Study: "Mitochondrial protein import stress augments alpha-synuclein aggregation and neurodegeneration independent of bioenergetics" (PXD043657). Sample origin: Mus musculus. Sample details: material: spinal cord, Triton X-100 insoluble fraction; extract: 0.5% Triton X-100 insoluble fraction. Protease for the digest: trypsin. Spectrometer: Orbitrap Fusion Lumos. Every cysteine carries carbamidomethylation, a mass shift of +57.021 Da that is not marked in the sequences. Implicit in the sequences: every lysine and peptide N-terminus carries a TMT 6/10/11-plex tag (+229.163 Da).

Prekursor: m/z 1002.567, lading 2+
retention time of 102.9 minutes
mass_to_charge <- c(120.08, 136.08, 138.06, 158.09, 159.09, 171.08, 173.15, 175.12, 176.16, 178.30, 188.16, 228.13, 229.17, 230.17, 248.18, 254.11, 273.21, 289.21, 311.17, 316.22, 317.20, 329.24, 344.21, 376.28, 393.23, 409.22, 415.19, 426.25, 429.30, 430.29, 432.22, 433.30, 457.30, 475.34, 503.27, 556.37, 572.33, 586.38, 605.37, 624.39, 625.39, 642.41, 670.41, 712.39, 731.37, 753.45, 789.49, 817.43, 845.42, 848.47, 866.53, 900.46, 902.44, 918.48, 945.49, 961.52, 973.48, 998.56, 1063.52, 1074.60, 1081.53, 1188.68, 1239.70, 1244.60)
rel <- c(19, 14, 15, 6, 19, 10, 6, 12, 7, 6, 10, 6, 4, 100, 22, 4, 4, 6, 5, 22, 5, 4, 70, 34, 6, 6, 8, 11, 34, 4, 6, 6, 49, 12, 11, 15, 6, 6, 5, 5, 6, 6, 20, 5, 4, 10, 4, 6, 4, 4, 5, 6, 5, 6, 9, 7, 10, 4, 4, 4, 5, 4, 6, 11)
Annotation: y1 (376.28), y2 (475.34), y6 (961.52), y7 (1074.60), b1 (344.21), b2 (457.30), b3 (556.37), b4 (670.41), y3-H2O (586.38), b5-CH4SO (753.45), b6-CH4SO (866.53), a1 (316.22), a2 (429.30), a4 (642.41), tag ion (230.17)
Shortlist:
* NIVNM(+15.99)LINENEVK	near certain, 99%
Modified residues: oxidation on M5
Molecular formula: C81[13C]8H152N20[15N]2O27S
Theoretical neutral mass: 2003.1127 Da
Bonds covered: 8 of 12
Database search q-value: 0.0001
Order not fixed by the main ion series: M5-L6, N8-E11